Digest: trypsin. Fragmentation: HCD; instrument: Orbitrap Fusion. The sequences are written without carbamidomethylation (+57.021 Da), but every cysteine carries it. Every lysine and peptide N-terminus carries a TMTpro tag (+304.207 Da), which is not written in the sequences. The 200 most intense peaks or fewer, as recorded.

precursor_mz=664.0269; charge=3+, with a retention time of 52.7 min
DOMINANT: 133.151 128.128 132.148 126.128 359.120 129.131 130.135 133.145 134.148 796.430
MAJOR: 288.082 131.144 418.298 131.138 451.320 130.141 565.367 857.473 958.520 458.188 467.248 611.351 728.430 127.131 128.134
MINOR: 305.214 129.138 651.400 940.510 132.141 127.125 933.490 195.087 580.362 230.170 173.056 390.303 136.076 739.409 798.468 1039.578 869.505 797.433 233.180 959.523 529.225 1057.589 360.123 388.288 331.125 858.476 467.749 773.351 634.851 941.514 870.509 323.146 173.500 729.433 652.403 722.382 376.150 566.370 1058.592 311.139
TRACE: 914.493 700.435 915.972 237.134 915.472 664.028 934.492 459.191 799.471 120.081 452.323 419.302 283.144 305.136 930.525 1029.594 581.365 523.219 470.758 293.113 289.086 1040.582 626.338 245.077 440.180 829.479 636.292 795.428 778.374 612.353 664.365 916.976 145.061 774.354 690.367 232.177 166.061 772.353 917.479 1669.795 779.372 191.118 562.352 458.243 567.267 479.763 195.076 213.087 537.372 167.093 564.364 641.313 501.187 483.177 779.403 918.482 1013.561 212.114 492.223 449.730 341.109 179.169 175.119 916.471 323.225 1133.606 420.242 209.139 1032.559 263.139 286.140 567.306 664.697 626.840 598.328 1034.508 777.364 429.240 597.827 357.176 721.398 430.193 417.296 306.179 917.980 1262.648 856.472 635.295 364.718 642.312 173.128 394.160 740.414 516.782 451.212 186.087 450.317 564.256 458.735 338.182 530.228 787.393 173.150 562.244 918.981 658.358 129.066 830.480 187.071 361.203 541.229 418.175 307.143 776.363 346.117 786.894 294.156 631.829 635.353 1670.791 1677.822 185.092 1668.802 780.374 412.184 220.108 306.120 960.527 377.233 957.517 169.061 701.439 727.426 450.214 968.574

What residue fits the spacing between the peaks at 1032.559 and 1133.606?
The interval measures 101.047 and matches threonine (T), residue mass 101.048.

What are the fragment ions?
120.081 [Imm-F], 126.128 [tag reporter], 127.125 [tag reporter], 127.131 [tag reporter], 128.128 [tag reporter], 128.134 [tag reporter], 129.131 [tag reporter], 129.138 [tag reporter], 130.135 [tag reporter], 130.141 [tag reporter], 131.138 [tag reporter], 131.144 [tag reporter], 132.141 [tag reporter], 132.148 [tag reporter], 133.145 [tag reporter], 133.151 [tag reporter], 134.148 [tag reporter], 136.076 [Imm-Y], 167.093 [int. HG-CO], 186.087 [int. GQ], 195.087 [int. HG], 209.139 [int. VH-CO], 237.134 [int. VH], 283.144 [int. FY-CO], 293.113 [int. YE], 294.156 [int. VHG], 305.214 [tag ion], 306.179 [y2++], 311.139 [int. FY], 323.146 [int. HGQ], 338.182 [int. TVH], 346.117 [int. GQC], 376.150 [int. YET-H2O], 390.303 [a1], 394.160 [int. YET], 418.298 [b1], 419.302 [b1 iso1], 440.180 [int. FYE], 451.320 [y1], 452.323 [y1 iso1], 458.735 [y5-NH3++], 467.248 [y5++], 467.749 [y5++ iso1], 483.177 [int. HGQC], 516.782 [y6++], 537.372 [a2], 541.229 [int. FYET], 565.367 [b2], 566.370 [b2 iso1], 567.306 [y7++], 597.827 [b7++], 598.328 [b7++ iso1], 611.351 [y2], 612.353 [y2 iso1], 626.338 [b8++], 626.840 [b8++ iso1], 631.829 [y8++], 658.358 [prec-NH3+++], 664.028 [prec+++], 664.365 [prec+++ iso1], 664.697 [prec+++ iso2], 690.367 [b9++], 700.435 [a3], 701.439 [a3 iso1], 721.398 [y3-H2O], 722.382 [y3-NH3], 728.430 [b3], 729.433 [b3 iso1], 739.409 [y3], 740.414 [y3 iso1], 778.374 [y10-NH3++], 779.403 [y4-NH3], 786.894 [y10++], 787.393 [y10++ iso1], 796.430 [y4], 797.433 [y4 iso1], 829.479 [a4], 830.480 [a4 iso1], 857.473 [b4], 858.476 [b4 iso1], 930.525 [a5], 933.490 [y5], 934.492 [y5 iso1], 940.510 [b5-H2O], 941.514 [b5-H2O iso1], 958.520 [b5], 959.523 [b5 iso1], 960.527 [b5 iso2], 1029.594 [a6], 1032.559 [y6], 1039.578 [b6-H2O], 1040.582 [b6-H2O iso1], 1057.589 [b6], 1058.592 [b6 iso1], 1133.606 [y7], 1262.648 [y8]

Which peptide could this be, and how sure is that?
IFYETVHGQCK, 0.99